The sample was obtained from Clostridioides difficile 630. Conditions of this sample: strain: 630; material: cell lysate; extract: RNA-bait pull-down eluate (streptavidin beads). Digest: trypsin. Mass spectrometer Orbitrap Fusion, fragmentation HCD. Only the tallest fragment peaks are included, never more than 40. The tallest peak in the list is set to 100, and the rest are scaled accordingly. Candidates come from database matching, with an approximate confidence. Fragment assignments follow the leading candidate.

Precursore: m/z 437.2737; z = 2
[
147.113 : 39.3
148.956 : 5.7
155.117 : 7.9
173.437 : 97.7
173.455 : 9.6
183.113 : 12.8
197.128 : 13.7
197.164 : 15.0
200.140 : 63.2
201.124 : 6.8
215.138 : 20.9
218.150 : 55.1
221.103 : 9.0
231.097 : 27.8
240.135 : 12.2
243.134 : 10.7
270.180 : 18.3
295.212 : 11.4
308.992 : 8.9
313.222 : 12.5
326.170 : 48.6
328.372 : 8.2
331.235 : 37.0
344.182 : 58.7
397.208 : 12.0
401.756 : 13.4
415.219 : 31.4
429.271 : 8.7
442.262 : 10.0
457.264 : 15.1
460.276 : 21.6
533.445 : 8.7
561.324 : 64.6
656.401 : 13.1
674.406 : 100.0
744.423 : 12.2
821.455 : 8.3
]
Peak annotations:
mz,ion
147.113,y1
183.113,b2-NH3
197.128,IT-H2O internal
200.140,b2
201.124,y2-NH3
215.138,IT internal
218.150,y2
231.097,TE internal
243.134,EL internal
295.212,b3-H2O
313.222,b3
326.170,ITE-H2O internal
331.235,y3
344.182,ITE internal
401.756,y7++
415.219,TELA internal
442.262,y4-H2O
457.264,ITEL internal
460.276,y4
561.324,y5
656.401,b6
674.406,y6
Best match: AKITELAK (99%)
Modified residues: none
Elemental formula: C39H72N10O12
Monoisotopic mass: 872.5331 Da
Share of listed intensity explained: 74%
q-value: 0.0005
Protein: tRNA N6-adenosine threonylcarbamoyltransferase (tsaD, Q18CP0)
Residues: 282-289
Precursor neutral mass: 872.533 Da
Order not shown by the fragments: none